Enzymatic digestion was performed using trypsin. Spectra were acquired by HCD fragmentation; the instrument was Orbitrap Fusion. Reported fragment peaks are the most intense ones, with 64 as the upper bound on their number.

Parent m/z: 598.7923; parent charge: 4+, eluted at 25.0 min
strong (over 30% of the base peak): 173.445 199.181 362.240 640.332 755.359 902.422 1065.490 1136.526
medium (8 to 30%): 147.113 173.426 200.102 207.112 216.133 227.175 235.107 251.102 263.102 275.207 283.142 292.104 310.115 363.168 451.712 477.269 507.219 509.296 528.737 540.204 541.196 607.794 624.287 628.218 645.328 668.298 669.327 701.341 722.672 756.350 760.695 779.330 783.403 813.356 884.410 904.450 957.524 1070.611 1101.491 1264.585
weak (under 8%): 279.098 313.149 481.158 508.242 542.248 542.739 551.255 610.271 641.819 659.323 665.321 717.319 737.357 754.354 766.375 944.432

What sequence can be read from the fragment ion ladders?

In neutral form, the 4+ precursor at m/z 598.7923 has a mass of 2391.140 Da.

The y series is read from the C-terminus and starts from water plus a proton (19.018):
y1 147.113: +128.095 = K
y2 275.207: +128.094 = K
y3 362.240: +87.033 = S
y4 477.269: +115.029 = D
y5 640.332: +163.063 = Y
y6 755.359: +115.027 = D
y7 902.422: +147.063 = F
y8 1065.490: +163.068 = Y
y9 1136.526: +71.036 = A
y10 1264.585: +128.059 = Q
Last y ion to whole peptide (MH+): 1127.56 = an unread stretch

The b series goes from the N-terminus, and its starting value is a proton (1.007):
b2 227.175: +226.168 = tentatively L/I + L/I
b ion 766.375: +539.200 = an unread stretch

b 766.375 plus y 1264.585 differs from the neutral mass plus two protons by 362.19 = an unread stretch

Sequence with mass gaps: <226.168><539.200><362.19>QAYFDYDSKK.

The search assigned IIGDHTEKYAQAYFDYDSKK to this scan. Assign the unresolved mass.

- II: calculated 226.168, observed 226.168
- GDHTE: calculated 539.198, observed 539.200
- KYA: calculated 362.195, observed 362.19
Total: 2391.138 Da calculated, 2391.140 Da from the precursor.

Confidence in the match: very high, 99%
Assigned peaks: a2 (199.181), y7 (902.422), y6 (755.359), y8 (1065.490), y5 (640.332), y3 (362.240), y9 (1136.526), y4 (477.269), SK internal (216.133), y1 (147.113), YA-CO internal (207.112), y2 (275.207), b2 (227.175), GDH internal (310.115), y7^2 (451.712), AQ internal (200.102), YA internal (235.107), DY-CO internal (251.102), y18^3 (722.672), y7-H2O (884.410), y10-NH3^2 (624.287), YAQ internal (363.168), y10 (1264.585), FD internal (263.102), FDYD internal (541.196), y16^3 (665.321), y18^4 (542.248), DY internal (279.098), b7 (766.375), y6-H2O (737.357), DYDS internal (481.158)